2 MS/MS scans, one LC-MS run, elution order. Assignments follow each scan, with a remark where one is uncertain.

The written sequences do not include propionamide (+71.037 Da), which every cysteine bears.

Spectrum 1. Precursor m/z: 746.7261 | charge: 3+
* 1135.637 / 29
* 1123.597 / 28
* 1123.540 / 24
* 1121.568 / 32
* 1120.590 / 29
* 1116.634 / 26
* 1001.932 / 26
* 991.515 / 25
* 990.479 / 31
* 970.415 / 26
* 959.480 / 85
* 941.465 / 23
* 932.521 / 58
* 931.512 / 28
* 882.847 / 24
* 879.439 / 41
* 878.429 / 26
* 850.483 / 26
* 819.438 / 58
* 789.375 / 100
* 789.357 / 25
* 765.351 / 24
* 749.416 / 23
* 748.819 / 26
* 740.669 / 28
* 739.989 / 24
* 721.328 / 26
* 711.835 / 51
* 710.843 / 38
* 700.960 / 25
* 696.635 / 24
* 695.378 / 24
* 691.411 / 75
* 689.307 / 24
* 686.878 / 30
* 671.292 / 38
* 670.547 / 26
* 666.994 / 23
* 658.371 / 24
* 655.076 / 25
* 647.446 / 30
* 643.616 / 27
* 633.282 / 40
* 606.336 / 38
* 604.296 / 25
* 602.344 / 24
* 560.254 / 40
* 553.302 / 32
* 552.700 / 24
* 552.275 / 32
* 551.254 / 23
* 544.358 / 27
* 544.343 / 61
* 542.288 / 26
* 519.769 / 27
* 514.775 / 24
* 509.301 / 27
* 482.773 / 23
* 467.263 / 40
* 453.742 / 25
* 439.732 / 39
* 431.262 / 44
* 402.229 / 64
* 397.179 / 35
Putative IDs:
- LIHEPSAALLAYGIGQDSPTGK, 90%
Modifications: none
Intensity explained: 18%
Bond coverage: 6 of 21
Protein's organism: Homo sapiens
Annotated peaks:
604.296: y(6)
789.375: y(8)
819.438: b(8)
932.521: b(9)
941.465: y(10)-H2O
959.480: y(10)
1116.634: b(11)

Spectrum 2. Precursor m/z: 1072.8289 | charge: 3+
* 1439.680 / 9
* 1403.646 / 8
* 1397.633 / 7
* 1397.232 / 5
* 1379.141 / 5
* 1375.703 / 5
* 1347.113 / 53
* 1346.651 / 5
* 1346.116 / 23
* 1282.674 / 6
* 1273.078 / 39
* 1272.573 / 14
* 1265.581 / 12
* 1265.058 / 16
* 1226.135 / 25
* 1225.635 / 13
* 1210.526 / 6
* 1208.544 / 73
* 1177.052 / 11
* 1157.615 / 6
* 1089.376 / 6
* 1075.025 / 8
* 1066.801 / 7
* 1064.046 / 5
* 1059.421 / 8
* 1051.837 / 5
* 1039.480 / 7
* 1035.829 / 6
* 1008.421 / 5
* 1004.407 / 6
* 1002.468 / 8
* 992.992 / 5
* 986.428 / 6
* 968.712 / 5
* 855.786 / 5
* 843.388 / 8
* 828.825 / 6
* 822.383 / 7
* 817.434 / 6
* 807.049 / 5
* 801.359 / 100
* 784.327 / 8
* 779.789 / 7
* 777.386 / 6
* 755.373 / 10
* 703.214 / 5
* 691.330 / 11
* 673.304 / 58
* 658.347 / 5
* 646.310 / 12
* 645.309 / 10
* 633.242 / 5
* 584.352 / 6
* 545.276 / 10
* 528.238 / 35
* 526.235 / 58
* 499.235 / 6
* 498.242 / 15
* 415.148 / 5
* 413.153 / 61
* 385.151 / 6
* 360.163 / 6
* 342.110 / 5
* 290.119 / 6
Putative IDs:
- VTGEADVEFATHEEAVAAMSKDRANM[+15.9949]QHR, 25%
- VTGEADVEFATHEEAVAAM[+15.9949]SKDRANMQHR, 20%
These differ only in where the modification sits.
Annotated peaks under the best match:
290.119: int(AMS)
801.359: b(8)
843.388: b(16)++
1208.544: y(21)++
1273.078: y(22)++

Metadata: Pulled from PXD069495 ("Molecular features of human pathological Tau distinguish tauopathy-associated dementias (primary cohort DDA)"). The sample was prepared from Homo sapiens. Recorded for this sample: material: cerebral cortex; clinical group: chronic traumatic encephalopathy; extract: sarkosyl-insoluble fraction. The digesting enzyme was trypsin. Acquisition was done on timsTOF Pro.